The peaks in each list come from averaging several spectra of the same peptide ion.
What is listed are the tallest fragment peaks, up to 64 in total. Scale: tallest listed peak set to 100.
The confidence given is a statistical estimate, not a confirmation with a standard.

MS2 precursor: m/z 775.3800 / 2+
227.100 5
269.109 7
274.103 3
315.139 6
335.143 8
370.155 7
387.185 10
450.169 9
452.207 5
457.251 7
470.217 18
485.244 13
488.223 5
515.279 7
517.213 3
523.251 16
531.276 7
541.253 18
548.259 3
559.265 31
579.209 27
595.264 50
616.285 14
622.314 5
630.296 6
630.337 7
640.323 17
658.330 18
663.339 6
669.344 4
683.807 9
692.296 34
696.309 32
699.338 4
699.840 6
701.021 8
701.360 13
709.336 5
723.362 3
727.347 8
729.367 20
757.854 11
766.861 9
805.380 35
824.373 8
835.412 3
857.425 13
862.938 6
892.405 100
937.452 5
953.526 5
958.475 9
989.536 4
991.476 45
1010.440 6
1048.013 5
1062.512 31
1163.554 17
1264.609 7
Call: GDLTTAVSLLEDC[+57.0215]R
Est. probability: 99%
Matched intensity: 60%
Order not shown by the fragments: G1-L3, C13-R14
Peaks accounted for:
335.143 → y2+
387.185 → b4+
450.169 → y3+
470.217 → b5-H2O+
488.223 → b5+
523.251 → y9-NH3++
531.276 → a6+
541.253 → b6-H2O+
559.265 → b6+
579.209 → y4+
630.337 → a7+
640.323 → b7-H2O+
658.330 → b7+
692.296 → y5+
727.347 → b8-H2O+
766.861 → prec-NH3++
805.380 → y6+
892.405 → y7+
953.526 → b10-H2O+
991.476 → y8+
1062.512 → y9+
1163.554 → y10+
1264.609 → y11+

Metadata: Sample origin: Zea mays. Fragment ions were generated by CID.